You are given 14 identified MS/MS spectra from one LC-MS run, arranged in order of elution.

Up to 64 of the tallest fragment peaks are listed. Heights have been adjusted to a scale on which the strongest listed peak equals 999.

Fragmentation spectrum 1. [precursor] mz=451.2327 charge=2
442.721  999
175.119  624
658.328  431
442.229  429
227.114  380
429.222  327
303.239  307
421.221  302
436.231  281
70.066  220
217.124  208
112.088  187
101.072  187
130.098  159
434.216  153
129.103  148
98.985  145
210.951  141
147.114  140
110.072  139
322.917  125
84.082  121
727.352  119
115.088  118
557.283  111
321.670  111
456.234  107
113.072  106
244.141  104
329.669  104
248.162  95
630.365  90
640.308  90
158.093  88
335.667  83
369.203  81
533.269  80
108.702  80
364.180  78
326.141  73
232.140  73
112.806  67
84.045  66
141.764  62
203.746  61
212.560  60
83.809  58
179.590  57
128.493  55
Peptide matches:
1. SRTTSHGR - very strong
Elemental formula: C34H60N16O13; Monoisotopic mass: 900.4526 Da; Cleavages seen: 6 of 7
Matched peaks: 175.119 is y1; 232.140 is y2; 369.203 is y3; 456.234 is y4; 557.283 is y5; 658.328 is y6; 329.669 is y6++; 244.141 is b2; 533.269 is b5; 335.667 is b6++; 727.352 is b7; 364.180 is b7++; 158.093 is y1-NH3; 227.114 is b2-NH3; 442.229 is precursor-H2O++; 442.721 is precursor-NH3++; 110.072 is imm. H; 112.088 is imm. R-NH3

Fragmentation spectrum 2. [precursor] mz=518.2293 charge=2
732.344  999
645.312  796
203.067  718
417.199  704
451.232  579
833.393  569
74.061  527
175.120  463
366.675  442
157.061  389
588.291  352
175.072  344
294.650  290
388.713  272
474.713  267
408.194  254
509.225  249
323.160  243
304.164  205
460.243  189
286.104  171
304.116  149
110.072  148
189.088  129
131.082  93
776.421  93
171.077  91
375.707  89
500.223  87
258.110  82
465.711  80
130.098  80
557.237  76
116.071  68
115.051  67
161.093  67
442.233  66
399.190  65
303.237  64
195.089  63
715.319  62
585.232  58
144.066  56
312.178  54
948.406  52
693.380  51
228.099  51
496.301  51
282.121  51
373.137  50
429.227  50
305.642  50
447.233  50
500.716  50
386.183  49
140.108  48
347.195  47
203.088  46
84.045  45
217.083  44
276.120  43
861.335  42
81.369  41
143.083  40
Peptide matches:
1. SDTSGHFER - very strong
Elemental formula: C42H62N14O17; Monoisotopic mass: 1034.4417 Da; Cleavages seen: 8 of 8
Matched peaks: 175.120 is y1; 304.164 is y2; 451.232 is y3; 588.291 is y4; 294.650 is y4++; 645.312 is y5; 323.160 is y5++; 732.344 is y6; 366.675 is y6++; 833.393 is y7; 417.199 is y7++; 474.713 is y8++; 203.067 is b2; 304.116 is b3; 585.232 is b6; 861.335 is b8; 715.319 is y6-NH3; 408.194 is y7-H2O++; 465.711 is y8-H2O++; 286.104 is b3-H2O; 373.137 is b4-H2O; 175.072 is a2; 276.120 is a3; 557.237 is a6; 509.225 is precursor-H2O++; 161.093 is int. TS-CO; 171.077 is int. TS-H2O; 189.088 is int. TS; 195.089 is int. GH; 217.083 is int. DT; 282.121 is int. SGH; 74.061 is imm. T; 84.045 is imm. E-H2O; 110.072 is imm. H

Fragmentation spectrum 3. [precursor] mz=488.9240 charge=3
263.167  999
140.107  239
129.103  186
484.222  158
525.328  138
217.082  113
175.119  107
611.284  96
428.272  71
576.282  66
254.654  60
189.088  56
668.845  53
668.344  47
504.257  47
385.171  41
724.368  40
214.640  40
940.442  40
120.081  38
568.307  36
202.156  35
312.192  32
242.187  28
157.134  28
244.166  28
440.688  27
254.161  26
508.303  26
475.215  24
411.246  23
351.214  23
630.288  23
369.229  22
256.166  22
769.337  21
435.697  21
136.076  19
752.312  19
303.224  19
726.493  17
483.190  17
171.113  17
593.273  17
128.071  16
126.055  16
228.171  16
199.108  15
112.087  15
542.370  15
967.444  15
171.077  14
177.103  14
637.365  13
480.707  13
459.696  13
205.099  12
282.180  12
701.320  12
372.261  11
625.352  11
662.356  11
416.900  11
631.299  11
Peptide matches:
1. SEIKGFYDPPRR - very strong
Elemental formula: C66H101N19O19; Monoisotopic mass: 1463.7521 Da; Cleavages seen: 7 of 11
Matched peaks: 175.119 is y1; 428.272 is y3; 214.640 is y3++; 525.328 is y4; 263.167 is y4++; 504.257 is y8++; 568.307 is y9++; 416.900 is y10+++; 217.082 is b2; 662.356 is b6; 940.442 is b8; 411.246 is y3-NH3; 508.303 is y4-NH3; 254.654 is y4-NH3++; 189.088 is a2; 177.103 is int. GF-CO; 205.099 is int. GF; 242.187 is int. IK; 254.161 is int. PR; 351.214 is int. PPR; 483.190 is int. GFYD; 112.087 is imm. R-NH3; 120.081 is imm. F; 136.076 is imm. Y

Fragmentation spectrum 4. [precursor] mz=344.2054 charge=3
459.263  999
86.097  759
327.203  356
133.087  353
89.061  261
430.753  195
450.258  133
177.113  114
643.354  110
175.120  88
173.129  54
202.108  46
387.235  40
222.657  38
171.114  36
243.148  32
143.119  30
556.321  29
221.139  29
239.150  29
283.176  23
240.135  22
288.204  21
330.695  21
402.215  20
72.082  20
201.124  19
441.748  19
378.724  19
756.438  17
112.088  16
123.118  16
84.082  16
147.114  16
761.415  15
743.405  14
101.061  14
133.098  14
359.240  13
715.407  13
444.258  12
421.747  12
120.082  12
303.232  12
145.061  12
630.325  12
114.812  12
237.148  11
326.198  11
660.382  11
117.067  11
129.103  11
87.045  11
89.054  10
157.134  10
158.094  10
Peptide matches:
1. LGSLSERLR - very strong
Elemental formula: C43H79N15O14; Monoisotopic mass: 1029.5931 Da; Cleavages seen: 7 of 8
Matched peaks: 175.120 is y1; 288.204 is y2; 222.657 is y3++; 660.382 is y5; 330.695 is y5++; 387.235 is y6++; 430.753 is y7++; 459.263 is y8++; 171.114 is b2; 743.405 is b7; 158.094 is y1-NH3; 556.321 is y4-NH3; 643.354 is y5-NH3; 756.438 is y6-NH3; 378.724 is y6-NH3++; 421.747 is y7-H2O++; 450.258 is y8-H2O++; 240.135 is b3-H2O; 143.119 is a2; 117.067 is int. GS-CO; 145.061 is int. GS; 173.129 is int. SL-CO; 201.124 is int. SL; 86.097 is imm. L/I; 112.088 is imm. R-NH3

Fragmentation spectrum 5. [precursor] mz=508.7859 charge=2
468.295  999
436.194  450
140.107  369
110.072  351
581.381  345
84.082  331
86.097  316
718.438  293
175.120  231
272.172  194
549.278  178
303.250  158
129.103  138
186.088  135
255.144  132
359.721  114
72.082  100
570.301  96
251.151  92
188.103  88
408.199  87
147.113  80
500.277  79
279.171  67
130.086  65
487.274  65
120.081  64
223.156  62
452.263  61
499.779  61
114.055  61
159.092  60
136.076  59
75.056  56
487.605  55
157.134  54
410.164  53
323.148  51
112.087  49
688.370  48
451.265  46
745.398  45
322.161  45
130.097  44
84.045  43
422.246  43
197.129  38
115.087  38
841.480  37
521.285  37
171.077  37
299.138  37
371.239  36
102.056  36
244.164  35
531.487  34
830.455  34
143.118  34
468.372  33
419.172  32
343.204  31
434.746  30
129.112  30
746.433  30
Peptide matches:
1. (+42.01)-AGQHLPVPR - very strong
Elemental formula: C45H73N15O12; Monoisotopic mass: 1015.5563 Da; Cleavages seen: 8 of 8
Matched peaks: 175.120 is y1; 272.172 is y2; 371.239 is y3; 468.295 is y4; 581.381 is y5; 718.438 is y6; 359.721 is y6++; 452.263 is y8++; 114.055 is b1; 171.077 is b2; 299.138 is b3; 436.194 is b4; 549.278 is b5; 745.398 is b7; 255.144 is y2-NH3; 451.265 is y4-NH3; 419.172 is b4-NH3; 408.199 is a4; 521.285 is a5; 499.779 is precursor-H2O++; 500.277 is precursor-NH3++; 186.088 is int. GQ; 197.129 is int. PV; 223.156 is int. HL-CO; 251.151 is int. HL; 323.148 is int. GQH; 72.082 is imm. V; 84.045 is imm. Q-NH3; 86.097 is imm. L/I; 110.072 is imm. H; 112.087 is imm. R-NH3

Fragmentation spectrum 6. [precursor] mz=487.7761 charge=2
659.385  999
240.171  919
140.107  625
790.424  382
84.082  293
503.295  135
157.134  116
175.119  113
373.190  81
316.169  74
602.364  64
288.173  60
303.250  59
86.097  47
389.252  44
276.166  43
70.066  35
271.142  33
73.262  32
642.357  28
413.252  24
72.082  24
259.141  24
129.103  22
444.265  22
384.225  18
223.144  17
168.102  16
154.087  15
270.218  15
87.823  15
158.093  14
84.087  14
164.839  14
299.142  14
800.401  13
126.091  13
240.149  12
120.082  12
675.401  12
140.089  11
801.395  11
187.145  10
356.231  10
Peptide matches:
1. (+42.01)-MAKVNITR - strong
Elemental formula: C41H75N13O12S; Monoisotopic mass: 973.5379 Da; Cleavages seen: 5 of 7
Matched peaks: 175.119 is y1; 276.166 is y2; 389.252 is y3; 503.295 is y4; 602.364 is y5; 373.190 is b3; 158.093 is y1-NH3; 259.141 is y2-NH3; 72.082 is imm. V; 84.082 is imm. K-NH3; 86.097 is imm. L/I

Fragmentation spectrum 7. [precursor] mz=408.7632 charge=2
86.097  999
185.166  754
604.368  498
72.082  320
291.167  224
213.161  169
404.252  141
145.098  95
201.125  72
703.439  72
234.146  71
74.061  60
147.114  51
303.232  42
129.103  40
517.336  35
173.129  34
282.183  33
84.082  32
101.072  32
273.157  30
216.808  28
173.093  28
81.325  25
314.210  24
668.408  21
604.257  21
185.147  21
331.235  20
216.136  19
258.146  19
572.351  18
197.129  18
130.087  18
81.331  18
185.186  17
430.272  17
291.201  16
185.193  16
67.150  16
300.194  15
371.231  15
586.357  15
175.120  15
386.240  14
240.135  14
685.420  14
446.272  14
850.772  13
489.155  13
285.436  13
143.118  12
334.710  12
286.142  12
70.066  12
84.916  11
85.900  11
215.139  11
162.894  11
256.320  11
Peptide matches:
1. LVSLIGSK - very strong
Elemental formula: C37H69N9O11; Monoisotopic mass: 815.5117 Da; Cleavages seen: 7 of 7
Matched peaks: 147.114 is y1; 234.146 is y2; 291.167 is y3; 404.252 is y4; 517.336 is y5; 604.368 is y6; 703.439 is y7; 213.161 is b2; 300.194 is b3; 129.103 is y1-H2O; 130.087 is y1-NH3; 216.136 is y2-H2O; 273.157 is y3-H2O; 386.240 is y4-H2O; 586.357 is y6-H2O; 685.420 is y7-H2O; 282.183 is b3-H2O; 185.166 is a2; 173.129 is int. SL-CO; 201.125 is int. SL; 240.135 is int. IGS-H2O; 258.146 is int. IGS; 314.210 is int. SLI; 371.231 is int. SLIG; 72.082 is imm. V; 84.082 is imm. K-NH3; 86.097 is imm. L/I

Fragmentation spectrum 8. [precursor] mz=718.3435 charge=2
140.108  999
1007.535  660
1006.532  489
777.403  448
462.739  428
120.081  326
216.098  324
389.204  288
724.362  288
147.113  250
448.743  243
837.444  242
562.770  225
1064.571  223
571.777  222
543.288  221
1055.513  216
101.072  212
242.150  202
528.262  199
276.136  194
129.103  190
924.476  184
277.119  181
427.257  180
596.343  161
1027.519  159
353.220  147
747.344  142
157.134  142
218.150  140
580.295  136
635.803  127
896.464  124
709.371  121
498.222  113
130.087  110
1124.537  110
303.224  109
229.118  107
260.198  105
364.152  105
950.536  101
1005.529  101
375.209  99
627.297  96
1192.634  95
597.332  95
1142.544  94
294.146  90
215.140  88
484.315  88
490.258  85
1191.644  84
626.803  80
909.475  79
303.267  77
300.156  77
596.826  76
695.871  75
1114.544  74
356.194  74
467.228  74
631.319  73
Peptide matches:
1. LDSARPHFMSQF - very strong
Elemental formula: C64H94N18O18S; Monoisotopic mass: 1434.6714 Da; Cleavages seen: 7 of 11
Matched peaks: 294.146 is y2; 229.118 is b2; 543.288 is b5; 777.403 is b7; 389.204 is b7++; 924.476 is b8; 462.739 is b8++; 1055.513 is b9; 528.262 is b9++; 1142.544 is b10; 571.777 is b10++; 635.803 is b11++; 276.136 is y2-H2O; 277.119 is y2-NH3; 364.152 is y3-NH3; 1124.537 is b10-H2O; 562.770 is b10-H2O++; 626.803 is b11-H2O++; 627.297 is b11-NH3++; 1027.519 is a9; 1114.544 is a10; 101.072 is imm. Q; 120.081 is imm. F

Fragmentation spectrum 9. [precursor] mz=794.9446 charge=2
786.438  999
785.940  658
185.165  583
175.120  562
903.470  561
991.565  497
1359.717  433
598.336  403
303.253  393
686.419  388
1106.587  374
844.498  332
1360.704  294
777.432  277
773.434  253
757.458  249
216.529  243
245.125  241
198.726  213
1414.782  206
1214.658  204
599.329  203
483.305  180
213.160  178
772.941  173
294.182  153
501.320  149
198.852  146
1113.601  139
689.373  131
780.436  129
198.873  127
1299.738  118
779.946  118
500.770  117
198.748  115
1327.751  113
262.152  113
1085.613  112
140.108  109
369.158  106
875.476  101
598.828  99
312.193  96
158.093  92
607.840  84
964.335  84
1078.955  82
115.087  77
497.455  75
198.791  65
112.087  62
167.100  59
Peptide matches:
1. LVGGRDFSAPLTISR - very strong
Elemental formula: C70H117N21O21; Monoisotopic mass: 1587.8733 Da; Cleavages seen: 11 of 14
Matched peaks: 175.120 is y1; 262.152 is y2; 686.419 is y6; 757.458 is y7; 844.498 is y8; 991.565 is y9; 1106.587 is y10; 213.160 is b2; 483.305 is b5; 598.336 is b6; 903.470 is b9; 500.770 is b10++; 1113.601 is b11; 1214.658 is b12; 607.840 is b12++; 1327.751 is b13; 1414.782 is b14; 158.093 is y1-NH3; 245.125 is y2-NH3; 1359.717 is y13-NH3; 598.828 is b12-H2O++; 599.329 is b12-NH3++; 185.165 is a2; 875.476 is a9; 1085.613 is a11; 785.940 is precursor-H2O++; 786.438 is precursor-NH3++; 294.182 is int. PLT-H2O; 312.193 is int. PLT; 112.087 is imm. R-NH3

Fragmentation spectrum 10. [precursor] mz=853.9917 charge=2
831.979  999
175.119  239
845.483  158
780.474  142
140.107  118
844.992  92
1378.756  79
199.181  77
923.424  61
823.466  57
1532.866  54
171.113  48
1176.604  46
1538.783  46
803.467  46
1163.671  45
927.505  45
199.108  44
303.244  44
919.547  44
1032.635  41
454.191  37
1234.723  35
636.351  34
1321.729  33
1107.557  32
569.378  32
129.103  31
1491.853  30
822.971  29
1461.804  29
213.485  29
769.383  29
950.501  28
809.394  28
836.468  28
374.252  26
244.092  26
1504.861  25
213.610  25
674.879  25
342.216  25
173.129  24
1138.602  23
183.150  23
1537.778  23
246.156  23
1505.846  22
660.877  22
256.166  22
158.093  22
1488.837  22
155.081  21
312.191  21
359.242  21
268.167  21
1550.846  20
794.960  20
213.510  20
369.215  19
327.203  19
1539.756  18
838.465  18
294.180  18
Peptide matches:
1. TPLGSAMLRPNPILAR - very strong
Elemental formula: C75H131N23O20S; Monoisotopic mass: 1705.9661 Da; Cleavages seen: 9 of 15
Matched peaks: 175.119 is y1; 246.156 is y2; 359.242 is y3; 569.378 is y5; 780.474 is y7; 803.467 is y15++; 199.108 is b2; 312.191 is b3; 369.215 is b4; 927.505 is b9; 1138.602 is b11; 674.879 is b13++; 1532.866 is b15; 158.093 is y1-NH3; 342.216 is y3-NH3; 919.547 is y8-NH3; 1032.635 is y9-NH3; 1163.671 is y10-NH3; 1234.723 is y11-NH3; 1321.729 is y12-NH3; 660.877 is y12-H2O++; 1378.756 is y13-NH3; 1491.853 is y14-NH3; 794.960 is y15-NH3++; 294.180 is b3-H2O; 171.113 is a2; 1504.861 is a15; 844.992 is precursor-H2O++; 845.483 is precursor-NH3++; 268.167 is int. PLG

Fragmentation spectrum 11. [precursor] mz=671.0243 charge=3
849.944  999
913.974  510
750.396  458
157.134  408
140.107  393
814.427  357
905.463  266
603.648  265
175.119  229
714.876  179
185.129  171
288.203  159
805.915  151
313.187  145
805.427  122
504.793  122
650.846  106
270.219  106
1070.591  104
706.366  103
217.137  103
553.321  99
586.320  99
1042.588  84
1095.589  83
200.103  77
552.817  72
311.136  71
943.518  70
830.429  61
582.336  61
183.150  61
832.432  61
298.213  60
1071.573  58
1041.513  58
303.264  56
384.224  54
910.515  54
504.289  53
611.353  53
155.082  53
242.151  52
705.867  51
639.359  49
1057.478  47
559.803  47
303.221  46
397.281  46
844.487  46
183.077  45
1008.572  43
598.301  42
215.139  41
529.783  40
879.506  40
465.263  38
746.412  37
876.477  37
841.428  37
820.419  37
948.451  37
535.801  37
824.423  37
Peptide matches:
1. ALQAQAQELEELNRELR - very strong
Elemental formula: C84H143N27O30; Monoisotopic mass: 2010.0494 Da; Cleavages seen: 11 of 16
Matched peaks: 175.119 is y1; 288.203 is y2; 465.263 is y7++; 529.783 is y8++; 586.320 is y9++; 650.846 is y10++; 714.876 is y11++; 750.396 is y12++; 814.427 is y13++; 849.944 is y14++; 913.974 is y15++; 185.129 is b2; 313.187 is b3; 384.224 is b4; 705.867 is y11-H2O++; 706.366 is y11-NH3++; 805.427 is y13-H2O++; 805.915 is y13-NH3++; 841.428 is y14-NH3++; 905.463 is y15-NH3++; 157.134 is a2; 200.103 is int. QA; 242.151 is int. LQ

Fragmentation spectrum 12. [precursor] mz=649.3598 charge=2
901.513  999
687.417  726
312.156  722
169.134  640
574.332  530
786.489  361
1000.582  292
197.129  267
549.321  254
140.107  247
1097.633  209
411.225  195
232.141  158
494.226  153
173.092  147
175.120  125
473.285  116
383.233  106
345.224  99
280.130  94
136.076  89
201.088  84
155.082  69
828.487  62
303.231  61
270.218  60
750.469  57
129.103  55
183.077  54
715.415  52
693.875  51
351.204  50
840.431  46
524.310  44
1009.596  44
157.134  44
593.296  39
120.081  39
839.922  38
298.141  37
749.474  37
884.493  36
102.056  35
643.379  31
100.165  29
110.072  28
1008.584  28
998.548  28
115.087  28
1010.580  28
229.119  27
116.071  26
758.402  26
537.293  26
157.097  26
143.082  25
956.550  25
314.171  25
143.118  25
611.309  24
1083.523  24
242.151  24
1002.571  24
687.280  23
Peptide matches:
1. EAPVDVLTQIGR - very strong
Elemental formula: C56H96N16O19; Monoisotopic mass: 1296.7038 Da; Cleavages seen: 10 of 11
Matched peaks: 175.120 is y1; 232.141 is y2; 345.224 is y3; 473.285 is y4; 574.332 is y5; 687.417 is y6; 786.489 is y7; 901.513 is y8; 1000.582 is y9; 1097.633 is y10; 549.321 is y10++; 201.088 is b2; 298.141 is b3; 611.309 is b6; 884.493 is y8-NH3; 183.077 is b2-H2O; 280.130 is b3-H2O; 494.226 is b5-H2O; 593.296 is b6-H2O; 102.056 is a1; 173.092 is a2; 169.134 is int. PV-CO; 197.129 is int. PV; 242.151 is int. QI; 312.156 is int. PVD; 314.171 is int. VDV; 411.225 is int. PVDV; 524.310 is int. PVDVL

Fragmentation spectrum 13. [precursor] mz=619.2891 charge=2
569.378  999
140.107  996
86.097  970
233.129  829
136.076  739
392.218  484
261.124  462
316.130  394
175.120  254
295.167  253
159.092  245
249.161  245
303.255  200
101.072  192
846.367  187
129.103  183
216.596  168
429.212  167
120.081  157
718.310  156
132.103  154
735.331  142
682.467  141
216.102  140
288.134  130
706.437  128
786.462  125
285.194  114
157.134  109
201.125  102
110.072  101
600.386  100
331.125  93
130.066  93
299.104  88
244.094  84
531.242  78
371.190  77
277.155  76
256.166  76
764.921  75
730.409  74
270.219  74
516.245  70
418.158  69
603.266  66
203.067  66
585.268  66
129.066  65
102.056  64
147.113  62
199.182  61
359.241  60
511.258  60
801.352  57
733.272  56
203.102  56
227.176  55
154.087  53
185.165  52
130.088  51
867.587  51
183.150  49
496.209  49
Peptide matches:
1. WELSSDQPYL - very strong
Elemental formula: C57H80N12O19; Monoisotopic mass: 1236.5663 Da; Cleavages seen: 8 of 9
Matched peaks: 132.103 is y1; 295.167 is y2; 392.218 is y3; 316.130 is b2; 429.212 is b3; 516.245 is b4; 603.266 is b5; 718.310 is b6; 846.367 is b7; 277.155 is y2-H2O; 585.268 is b5-H2O; 288.134 is a2; 331.125 is int. SDQ; 418.158 is int. SSDQ; 86.097 is imm. L/I; 101.072 is imm. Q; 102.056 is imm. E; 136.076 is imm. Y; 159.092 is imm. W

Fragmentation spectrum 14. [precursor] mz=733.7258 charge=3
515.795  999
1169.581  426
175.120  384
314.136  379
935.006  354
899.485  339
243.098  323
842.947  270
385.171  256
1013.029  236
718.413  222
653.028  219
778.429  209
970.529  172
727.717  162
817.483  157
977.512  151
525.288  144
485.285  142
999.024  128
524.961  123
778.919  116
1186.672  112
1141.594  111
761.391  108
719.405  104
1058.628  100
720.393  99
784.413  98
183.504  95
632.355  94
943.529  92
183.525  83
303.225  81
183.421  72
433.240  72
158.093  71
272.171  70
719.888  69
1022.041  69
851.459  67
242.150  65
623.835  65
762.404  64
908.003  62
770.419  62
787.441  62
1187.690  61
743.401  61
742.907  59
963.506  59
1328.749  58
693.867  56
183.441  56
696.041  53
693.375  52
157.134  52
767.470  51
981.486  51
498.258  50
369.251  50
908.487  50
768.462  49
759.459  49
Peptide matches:
1. (+42.01)-AEAALEAVRSELREFPAAAR - very strong
Elemental formula: C95H155N29O31; Monoisotopic mass: 2198.1444 Da; Cleavages seen: 12 of 19
Matched peaks: 175.120 is y1; 485.285 is y5; 632.355 is y6; 761.391 is y7; 515.795 is y9++; 623.835 is y11++; 851.459 is y15++; 908.003 is y16++; 943.529 is y17++; 653.028 is y18+++; 696.041 is y19+++; 243.098 is b2; 314.136 is b3; 385.171 is b4; 498.258 is b5; 1169.581 is b11; 719.888 is b13++; 784.413 is b14++; 977.512 is b18++; 1013.029 is b19++; 158.093 is y1-NH3; 899.485 is y8-H2O; 693.375 is y12-NH3++; 742.907 is y13-NH3++; 778.429 is y14-NH3++; 842.947 is y15-NH3++; 935.006 is y17-NH3++; 970.529 is y18-NH3++; 1141.594 is a11; 727.717 is precursor-H2O+++; 720.393 is b13++ isotope

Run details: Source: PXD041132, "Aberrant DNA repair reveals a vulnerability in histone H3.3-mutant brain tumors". The sample was taken from Homo sapiens. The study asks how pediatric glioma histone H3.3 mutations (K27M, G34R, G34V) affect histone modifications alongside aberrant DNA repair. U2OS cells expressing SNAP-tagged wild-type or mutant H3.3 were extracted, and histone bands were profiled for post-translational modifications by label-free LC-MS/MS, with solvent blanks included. Recorded for this sample: strain: U2OS; material: cells (histone gel bands from total extract). The protein sample was treated with trypsin for digestion. MS2 spectra: HCD, acquired on Q Exactive HF.